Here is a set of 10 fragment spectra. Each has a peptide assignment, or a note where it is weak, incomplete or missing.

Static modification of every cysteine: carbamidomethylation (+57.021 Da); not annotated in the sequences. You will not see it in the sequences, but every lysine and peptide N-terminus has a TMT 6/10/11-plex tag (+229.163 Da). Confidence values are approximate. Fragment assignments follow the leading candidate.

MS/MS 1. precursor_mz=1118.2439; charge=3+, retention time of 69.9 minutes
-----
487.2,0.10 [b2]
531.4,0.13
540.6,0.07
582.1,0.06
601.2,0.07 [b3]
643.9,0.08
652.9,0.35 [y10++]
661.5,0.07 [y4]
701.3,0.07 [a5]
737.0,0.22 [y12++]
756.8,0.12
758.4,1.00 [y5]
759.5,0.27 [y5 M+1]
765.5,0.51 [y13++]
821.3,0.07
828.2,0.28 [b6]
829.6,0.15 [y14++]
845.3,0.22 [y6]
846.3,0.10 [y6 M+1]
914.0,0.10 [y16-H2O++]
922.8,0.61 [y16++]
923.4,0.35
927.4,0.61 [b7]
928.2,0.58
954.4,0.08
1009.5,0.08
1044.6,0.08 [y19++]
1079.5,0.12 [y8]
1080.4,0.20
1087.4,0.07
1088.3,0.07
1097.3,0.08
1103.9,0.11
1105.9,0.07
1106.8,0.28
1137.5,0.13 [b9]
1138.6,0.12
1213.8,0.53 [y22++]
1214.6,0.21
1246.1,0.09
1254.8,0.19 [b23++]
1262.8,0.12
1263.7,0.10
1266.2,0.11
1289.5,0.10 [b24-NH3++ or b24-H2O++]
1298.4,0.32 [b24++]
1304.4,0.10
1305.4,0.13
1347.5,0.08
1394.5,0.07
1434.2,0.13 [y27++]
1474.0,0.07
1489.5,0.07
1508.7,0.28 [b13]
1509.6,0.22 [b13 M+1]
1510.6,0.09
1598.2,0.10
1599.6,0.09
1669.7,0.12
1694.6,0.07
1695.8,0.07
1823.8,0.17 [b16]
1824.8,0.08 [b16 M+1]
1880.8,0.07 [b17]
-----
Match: QENGAVVPLQAGDGEEGPAPQPHSPPSTK (prob. 0.99)
Theoretical neutral mass: 3351.7101 Da
Error: -0.1 ppm
Protein's organism: Mus musculus
Measured neutral mass: 3351.710 Da
Residues whose order the peaks leave open: Q1-E2, G4-V6, P8-L9, A11-D13, G14-E15, P18-A19, P20-Q21, P22-H23, P26-K29

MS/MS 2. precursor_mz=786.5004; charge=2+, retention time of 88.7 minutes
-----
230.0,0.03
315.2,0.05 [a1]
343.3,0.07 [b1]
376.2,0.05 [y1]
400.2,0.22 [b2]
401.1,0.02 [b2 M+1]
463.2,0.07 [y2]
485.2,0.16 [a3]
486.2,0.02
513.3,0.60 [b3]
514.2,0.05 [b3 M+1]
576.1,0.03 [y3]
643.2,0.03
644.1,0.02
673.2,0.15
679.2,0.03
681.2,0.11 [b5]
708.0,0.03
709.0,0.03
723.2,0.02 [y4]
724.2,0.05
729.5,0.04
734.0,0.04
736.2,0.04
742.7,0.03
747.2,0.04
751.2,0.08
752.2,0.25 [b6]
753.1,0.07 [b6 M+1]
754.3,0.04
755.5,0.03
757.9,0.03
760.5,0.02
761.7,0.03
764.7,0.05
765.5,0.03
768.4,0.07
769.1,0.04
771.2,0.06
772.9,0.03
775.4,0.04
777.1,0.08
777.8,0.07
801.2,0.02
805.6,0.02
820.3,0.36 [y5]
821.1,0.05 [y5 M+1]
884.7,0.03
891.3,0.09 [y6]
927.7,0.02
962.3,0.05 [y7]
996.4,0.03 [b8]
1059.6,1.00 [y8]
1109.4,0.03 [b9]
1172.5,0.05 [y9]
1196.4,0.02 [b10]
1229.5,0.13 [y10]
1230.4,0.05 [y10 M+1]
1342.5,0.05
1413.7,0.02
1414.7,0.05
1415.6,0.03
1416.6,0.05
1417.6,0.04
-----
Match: IGLPAAPFLSK (prob. 0.99)
Theoretical neutral mass: 1570.9852 Da
Error: +0.6 ppm
Protein's organism: Mus musculus
Measured neutral mass: 1570.986 Da
Residues whose order the peaks leave open: none

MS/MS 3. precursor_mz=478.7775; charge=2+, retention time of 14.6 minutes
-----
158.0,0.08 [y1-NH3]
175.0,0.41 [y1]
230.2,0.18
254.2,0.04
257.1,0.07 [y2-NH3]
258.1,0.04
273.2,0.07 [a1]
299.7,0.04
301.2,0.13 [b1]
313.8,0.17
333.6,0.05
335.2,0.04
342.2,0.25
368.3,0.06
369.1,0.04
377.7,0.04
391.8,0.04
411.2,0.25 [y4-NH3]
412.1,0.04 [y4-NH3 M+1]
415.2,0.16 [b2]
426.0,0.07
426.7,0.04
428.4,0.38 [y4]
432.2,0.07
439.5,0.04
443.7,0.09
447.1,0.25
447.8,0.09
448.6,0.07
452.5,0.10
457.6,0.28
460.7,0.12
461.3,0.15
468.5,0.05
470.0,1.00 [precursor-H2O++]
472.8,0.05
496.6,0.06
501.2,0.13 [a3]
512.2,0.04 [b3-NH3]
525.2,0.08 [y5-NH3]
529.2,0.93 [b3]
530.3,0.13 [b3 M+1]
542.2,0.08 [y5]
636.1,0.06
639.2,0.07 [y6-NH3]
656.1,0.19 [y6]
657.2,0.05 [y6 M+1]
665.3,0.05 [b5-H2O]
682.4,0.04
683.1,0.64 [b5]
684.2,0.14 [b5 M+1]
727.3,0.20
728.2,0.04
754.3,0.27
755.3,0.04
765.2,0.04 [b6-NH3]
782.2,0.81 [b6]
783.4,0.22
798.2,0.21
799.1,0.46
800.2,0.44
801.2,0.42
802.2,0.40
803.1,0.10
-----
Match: ANNPGVR (prob. 0.99)
Theoretical neutral mass: 955.5402 Da
Error: +0.2 ppm
Protein's organism: Mus musculus
Measured neutral mass: 955.540 Da
Residues whose order the peaks leave open: P4-G5

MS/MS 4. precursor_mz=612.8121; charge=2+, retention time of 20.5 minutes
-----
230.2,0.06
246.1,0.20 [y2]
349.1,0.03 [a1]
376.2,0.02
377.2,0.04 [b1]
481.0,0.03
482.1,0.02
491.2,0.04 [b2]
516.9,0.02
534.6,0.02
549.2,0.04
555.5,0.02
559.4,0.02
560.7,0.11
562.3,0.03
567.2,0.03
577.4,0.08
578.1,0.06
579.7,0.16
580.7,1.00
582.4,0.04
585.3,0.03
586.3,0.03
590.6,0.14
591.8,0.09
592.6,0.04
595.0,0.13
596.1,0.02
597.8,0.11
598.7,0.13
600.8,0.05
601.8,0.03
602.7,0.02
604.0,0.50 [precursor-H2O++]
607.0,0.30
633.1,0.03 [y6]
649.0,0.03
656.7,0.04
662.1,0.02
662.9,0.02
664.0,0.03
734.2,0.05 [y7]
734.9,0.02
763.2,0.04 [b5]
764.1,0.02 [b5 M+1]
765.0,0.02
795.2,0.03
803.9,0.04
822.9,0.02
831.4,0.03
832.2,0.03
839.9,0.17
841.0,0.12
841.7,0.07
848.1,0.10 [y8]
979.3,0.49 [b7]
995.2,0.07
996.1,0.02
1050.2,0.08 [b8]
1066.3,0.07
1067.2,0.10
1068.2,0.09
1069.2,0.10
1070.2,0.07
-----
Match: FNTGNSEAR (prob. 0.99)
Theoretical neutral mass: 1223.6098 Da
Error: -0.1 ppm
Protein's organism: Mus musculus
Measured neutral mass: 1223.610 Da
Residues whose order the peaks leave open: G4-N5, S6-E7

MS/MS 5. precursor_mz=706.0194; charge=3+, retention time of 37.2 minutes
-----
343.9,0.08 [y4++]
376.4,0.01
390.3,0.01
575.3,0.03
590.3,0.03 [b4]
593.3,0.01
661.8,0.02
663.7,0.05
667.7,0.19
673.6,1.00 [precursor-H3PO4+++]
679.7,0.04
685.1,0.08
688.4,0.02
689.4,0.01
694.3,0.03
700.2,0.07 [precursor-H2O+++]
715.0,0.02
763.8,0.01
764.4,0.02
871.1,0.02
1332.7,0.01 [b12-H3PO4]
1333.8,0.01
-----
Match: STGDSQNLGSSS[Phospho]PGRK (prob. 0.35); else STGDSQNLGSS[Phospho]SPGRK (prob. 0.10); else STGDSQNLGS[Phospho]SSPGRK (prob. 0.10); else STGDS[Phospho]QNLGSSSPGRK (prob. 0.05); else none of these (prob. 0.40)
The fragments leave the site open.
Measured neutral mass: 2115.036 Da

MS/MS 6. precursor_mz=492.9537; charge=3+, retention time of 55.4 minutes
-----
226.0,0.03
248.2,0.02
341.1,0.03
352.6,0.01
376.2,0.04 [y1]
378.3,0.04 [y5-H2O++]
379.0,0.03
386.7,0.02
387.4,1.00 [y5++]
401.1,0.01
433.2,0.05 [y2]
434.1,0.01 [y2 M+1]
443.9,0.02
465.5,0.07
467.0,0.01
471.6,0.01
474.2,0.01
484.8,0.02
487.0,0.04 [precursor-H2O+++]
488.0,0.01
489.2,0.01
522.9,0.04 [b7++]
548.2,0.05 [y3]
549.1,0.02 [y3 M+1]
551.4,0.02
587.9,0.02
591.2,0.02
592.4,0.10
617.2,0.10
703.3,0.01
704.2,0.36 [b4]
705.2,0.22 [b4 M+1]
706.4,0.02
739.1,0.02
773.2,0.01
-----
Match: DVFIPQDGK (prob. 0.99)
Theoretical neutral mass: 1475.8390 Da
Error: +0.2 ppm
Protein's organism: Mus musculus
Measured neutral mass: 1475.839 Da
Residues whose order the peaks leave open: D1-I4, P5-Q6

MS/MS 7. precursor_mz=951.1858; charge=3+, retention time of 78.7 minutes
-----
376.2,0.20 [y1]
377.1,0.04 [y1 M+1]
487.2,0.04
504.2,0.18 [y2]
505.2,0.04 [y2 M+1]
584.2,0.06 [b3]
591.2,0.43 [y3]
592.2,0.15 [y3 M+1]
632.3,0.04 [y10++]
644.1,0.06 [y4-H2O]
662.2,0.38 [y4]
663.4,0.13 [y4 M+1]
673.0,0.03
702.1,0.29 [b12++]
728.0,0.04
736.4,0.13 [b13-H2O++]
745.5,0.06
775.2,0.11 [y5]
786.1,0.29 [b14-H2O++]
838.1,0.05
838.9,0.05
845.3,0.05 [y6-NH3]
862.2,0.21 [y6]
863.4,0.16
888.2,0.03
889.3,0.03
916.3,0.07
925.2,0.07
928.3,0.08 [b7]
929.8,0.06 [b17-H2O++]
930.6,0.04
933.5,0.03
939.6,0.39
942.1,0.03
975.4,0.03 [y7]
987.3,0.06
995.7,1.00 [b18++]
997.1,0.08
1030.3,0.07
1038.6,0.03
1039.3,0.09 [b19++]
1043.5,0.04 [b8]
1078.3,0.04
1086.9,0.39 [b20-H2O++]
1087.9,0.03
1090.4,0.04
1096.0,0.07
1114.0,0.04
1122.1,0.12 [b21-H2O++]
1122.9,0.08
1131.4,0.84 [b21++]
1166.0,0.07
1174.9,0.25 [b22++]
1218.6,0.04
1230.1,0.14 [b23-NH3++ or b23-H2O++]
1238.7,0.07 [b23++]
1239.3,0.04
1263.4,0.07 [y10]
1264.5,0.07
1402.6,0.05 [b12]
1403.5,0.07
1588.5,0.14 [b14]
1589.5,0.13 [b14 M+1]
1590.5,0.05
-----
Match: LQLGSSLDSSNASVSSNLSLASQK (prob. 0.99)
Theoretical neutral mass: 2850.5340 Da
Error: +0.5 ppm
Protein's organism: Mus musculus
Measured neutral mass: 2850.536 Da
Residues whose order the peaks leave open: L1-L3, G4-L7, S9-A12, S13-V14, S15-N17

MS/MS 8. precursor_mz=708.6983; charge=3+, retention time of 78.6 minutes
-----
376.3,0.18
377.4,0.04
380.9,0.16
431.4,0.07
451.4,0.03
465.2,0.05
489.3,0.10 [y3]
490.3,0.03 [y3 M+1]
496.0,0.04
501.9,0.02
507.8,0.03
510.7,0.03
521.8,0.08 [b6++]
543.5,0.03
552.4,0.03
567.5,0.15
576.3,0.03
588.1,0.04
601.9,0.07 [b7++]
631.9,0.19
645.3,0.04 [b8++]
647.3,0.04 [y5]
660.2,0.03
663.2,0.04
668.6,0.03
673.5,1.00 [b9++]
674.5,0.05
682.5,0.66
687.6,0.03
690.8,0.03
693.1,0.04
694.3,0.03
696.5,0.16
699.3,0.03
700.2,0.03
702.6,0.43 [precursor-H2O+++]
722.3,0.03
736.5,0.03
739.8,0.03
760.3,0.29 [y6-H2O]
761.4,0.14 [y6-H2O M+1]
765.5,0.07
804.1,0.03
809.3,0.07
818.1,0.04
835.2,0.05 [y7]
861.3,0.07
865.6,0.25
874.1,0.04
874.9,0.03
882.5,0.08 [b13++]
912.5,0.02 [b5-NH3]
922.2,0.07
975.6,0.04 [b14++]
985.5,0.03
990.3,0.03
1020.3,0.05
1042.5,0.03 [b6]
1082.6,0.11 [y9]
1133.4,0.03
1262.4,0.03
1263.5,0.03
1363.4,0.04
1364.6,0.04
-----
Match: RPLWFICSGMGTQWR (prob. 0.99)
Theoretical neutral mass: 2123.0760 Da
Error: -1.4 ppm
Protein's organism: Mus musculus
Measured neutral mass: 2123.073 Da
Residues whose order the peaks leave open: R1-I6, G11-T12

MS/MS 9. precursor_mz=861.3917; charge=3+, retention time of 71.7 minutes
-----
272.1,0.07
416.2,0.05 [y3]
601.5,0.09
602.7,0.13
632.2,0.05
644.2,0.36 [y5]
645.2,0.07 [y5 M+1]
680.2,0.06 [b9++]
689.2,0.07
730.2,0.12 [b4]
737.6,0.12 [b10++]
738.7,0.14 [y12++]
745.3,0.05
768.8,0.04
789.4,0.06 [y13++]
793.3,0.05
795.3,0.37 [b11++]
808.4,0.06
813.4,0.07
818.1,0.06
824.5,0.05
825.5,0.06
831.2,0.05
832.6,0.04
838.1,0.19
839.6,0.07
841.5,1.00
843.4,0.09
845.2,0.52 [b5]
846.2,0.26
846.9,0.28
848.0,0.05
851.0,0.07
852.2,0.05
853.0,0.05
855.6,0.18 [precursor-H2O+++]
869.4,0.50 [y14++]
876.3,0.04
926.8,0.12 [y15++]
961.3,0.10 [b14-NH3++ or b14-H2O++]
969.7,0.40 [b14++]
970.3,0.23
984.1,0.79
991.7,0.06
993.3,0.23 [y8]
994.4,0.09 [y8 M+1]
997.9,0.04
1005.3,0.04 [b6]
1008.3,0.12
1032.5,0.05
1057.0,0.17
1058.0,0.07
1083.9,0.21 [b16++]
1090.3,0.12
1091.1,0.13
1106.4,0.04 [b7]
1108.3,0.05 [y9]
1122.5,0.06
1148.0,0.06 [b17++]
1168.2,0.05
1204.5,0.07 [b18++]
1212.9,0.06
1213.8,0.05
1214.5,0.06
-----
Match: NQEEDCTPRDDFSDVEQLR (prob. 0.99)
Theoretical neutral mass: 2581.1554 Da
Error: -0.8 ppm
Protein's organism: Mus musculus
Measured neutral mass: 2581.153 Da
Residues whose order the peaks leave open: N1-E4, P8-R9, F12-D14, V15-E16

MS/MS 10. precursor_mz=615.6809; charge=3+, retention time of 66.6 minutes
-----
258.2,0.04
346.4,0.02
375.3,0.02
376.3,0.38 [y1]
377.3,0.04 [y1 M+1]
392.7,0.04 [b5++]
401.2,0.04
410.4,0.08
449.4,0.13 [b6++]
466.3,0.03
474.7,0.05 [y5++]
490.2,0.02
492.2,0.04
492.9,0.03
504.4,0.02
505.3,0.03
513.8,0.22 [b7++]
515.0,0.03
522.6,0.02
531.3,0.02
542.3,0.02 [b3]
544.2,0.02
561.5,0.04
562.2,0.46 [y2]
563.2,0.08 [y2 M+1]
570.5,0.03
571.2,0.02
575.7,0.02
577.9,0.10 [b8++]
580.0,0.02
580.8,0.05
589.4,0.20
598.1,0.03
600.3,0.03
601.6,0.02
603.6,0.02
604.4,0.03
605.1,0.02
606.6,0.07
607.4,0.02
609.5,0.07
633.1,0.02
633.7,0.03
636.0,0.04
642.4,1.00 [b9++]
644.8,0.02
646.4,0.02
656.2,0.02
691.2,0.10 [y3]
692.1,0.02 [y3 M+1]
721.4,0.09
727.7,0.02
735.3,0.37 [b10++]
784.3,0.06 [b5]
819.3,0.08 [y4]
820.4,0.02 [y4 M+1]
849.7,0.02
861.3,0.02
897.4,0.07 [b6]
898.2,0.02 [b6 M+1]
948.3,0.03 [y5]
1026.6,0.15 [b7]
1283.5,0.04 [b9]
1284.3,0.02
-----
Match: QIANQLEQEWK (prob. 0.99)
Theoretical neutral mass: 1844.0198 Da
Error: +0.6 ppm
Protein's organism: Mus musculus
Measured neutral mass: 1844.021 Da
Residues whose order the peaks leave open: Q1-A3, N4-Q5

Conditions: The analysed material came from Mus musculus. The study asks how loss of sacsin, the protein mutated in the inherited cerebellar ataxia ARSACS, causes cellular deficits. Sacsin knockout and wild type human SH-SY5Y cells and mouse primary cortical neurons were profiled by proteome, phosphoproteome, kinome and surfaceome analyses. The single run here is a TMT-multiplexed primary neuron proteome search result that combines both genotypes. The digest was prepared with trypsin. Spectra were acquired by CID fragmentation. MS2 resolution: low (0.5 m/z tolerance).